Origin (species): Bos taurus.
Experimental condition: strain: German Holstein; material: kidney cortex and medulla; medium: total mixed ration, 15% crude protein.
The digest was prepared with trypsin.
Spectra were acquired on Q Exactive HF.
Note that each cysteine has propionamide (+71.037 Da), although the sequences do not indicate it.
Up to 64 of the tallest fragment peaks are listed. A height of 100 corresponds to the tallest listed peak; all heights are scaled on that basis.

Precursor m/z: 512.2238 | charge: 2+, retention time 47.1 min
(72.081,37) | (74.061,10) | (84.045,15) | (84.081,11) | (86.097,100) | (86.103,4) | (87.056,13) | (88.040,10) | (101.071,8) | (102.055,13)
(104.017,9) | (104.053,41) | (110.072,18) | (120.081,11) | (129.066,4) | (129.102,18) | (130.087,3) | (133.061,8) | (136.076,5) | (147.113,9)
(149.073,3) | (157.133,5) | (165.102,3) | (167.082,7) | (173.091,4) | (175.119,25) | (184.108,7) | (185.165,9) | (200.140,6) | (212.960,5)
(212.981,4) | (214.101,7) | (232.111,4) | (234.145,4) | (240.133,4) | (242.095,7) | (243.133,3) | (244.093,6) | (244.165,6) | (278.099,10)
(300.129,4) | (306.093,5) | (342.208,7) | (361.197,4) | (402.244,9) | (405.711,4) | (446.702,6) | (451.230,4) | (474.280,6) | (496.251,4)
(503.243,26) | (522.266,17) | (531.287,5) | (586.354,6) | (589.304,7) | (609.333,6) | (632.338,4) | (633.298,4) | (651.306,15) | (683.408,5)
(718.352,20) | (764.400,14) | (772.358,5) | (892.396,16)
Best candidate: MCEDLWR 0.99
PTMs: only the fixed ones | Elemental formula: C43H66N12O13S2 | Precursor error: +1.6 ppm | Matched intensity: 41% | Backbone bonds with an ion: 6 of 6 | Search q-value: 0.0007 | Protein's organism: Bos taurus | Measured neutral mass: 1022.433 Da | Residues whose order the peaks leave open: none
Explained peaks:
84.05	imm(E-H2O)
86.10	imm(L/I)
88.04	imm(D)
102.06	imm(E)
104.05	imm(M)
175.12	y1
278.10	a2
306.09	b2
361.20	y2
446.70	y6²⁺
474.28	y3
589.30	y4
718.35	y5
892.40	y6